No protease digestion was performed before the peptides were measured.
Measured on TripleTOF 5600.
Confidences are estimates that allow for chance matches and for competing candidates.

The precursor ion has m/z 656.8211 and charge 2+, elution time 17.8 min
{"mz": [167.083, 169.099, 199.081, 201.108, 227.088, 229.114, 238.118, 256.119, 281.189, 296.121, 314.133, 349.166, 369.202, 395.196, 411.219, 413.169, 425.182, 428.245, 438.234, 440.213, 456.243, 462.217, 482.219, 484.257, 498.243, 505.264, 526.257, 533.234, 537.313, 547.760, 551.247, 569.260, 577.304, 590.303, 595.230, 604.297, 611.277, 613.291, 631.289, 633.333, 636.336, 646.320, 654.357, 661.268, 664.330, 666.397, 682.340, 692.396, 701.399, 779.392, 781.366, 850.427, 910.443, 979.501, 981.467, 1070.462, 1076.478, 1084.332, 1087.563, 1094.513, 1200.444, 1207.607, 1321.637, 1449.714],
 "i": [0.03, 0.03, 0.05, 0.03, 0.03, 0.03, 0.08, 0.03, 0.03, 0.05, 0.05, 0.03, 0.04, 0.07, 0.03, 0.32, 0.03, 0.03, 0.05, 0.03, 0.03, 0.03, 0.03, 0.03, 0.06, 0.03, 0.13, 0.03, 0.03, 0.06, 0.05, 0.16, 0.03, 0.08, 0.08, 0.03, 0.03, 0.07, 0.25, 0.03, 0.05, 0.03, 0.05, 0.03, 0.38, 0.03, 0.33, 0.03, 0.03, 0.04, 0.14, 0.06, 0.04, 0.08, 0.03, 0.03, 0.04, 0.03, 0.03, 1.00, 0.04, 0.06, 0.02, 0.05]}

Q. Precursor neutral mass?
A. (m/z − 1.00728) × 2 = 1311.628 Da.

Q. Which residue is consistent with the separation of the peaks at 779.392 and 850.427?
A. Difference 71.035, in line with alanine (A) (residue mass 71.037).

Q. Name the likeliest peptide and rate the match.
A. SPEPASLPAEDIS [95%]

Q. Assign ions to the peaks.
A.
b2-H2O 167.083
int. PA 169.099
int. DI 229.114
b3-H2O 296.121
b3 314.133
int. PEPA 395.196
int. LPAE 411.219
int. PAED 413.169
b5 482.219
int. PAEDI 526.257
b6-H2O 551.247
b6 569.260
y6-H2O 613.291
y6 631.289
b7-H2O 664.330
b7 682.340
b8 779.392
b9 850.427
b10 979.501
y10-H2O 981.467
b11-H2O 1076.478
b11 1094.513
b12 1207.607